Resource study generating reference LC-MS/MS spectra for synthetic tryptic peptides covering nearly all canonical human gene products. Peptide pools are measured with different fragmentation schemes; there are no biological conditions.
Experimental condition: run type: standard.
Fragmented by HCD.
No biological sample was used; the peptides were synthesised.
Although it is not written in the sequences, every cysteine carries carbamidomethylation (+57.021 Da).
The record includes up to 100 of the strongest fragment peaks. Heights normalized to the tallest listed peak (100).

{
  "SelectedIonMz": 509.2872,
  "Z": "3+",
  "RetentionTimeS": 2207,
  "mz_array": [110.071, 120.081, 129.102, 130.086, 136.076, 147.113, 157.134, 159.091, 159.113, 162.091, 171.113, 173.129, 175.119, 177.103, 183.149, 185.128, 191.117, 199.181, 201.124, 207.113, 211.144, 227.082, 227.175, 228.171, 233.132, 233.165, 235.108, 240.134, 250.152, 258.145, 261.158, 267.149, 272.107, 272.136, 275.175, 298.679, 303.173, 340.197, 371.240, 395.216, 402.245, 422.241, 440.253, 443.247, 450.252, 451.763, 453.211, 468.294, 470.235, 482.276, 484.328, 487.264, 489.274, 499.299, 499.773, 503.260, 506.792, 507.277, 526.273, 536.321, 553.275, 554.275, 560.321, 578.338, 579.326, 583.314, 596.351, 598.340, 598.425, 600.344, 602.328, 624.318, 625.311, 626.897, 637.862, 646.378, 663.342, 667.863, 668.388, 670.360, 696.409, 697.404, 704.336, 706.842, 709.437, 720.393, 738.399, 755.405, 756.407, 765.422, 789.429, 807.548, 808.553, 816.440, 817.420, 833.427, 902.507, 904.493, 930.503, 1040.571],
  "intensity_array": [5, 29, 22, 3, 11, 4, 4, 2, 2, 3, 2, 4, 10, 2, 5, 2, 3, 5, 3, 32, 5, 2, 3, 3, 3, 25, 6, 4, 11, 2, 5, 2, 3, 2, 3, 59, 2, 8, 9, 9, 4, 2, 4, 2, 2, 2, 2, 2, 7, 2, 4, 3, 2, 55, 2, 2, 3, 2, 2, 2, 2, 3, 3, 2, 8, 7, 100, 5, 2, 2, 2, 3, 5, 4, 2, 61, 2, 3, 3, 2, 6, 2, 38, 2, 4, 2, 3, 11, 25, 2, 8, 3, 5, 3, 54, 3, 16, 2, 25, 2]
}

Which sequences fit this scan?
SFPRSEILPPINR (confidence 99%)

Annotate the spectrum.
120.081: imm(F); 175.119: y1; 183.149: internal-LP-CO; 199.181: internal-IL-CO; 207.113: a2; 211.144: internal-LP; 227.175: internal-IL; 235.108: b2; 250.152: y4²⁺; 272.136: y2-NH3; 298.679: y5²⁺; 402.245: y3; 422.241: internal-PPIN; 443.247: internal-SEIL; 470.235: internal-PRSE; 482.276: y4-NH3; 499.299: y4; 579.326: y5-NH3; 596.351: y5; 637.862: y11-NH3²⁺; 646.378: y11²⁺; 667.863: b12-NH3²⁺; 704.336: b6; 709.437: y6; 789.429: a7; 817.420: b7; 902.507: a8; 930.503: b8

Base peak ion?
The ion y5 accounts for m/z 596.351: the last 5 residues (PPINR), charge 1+.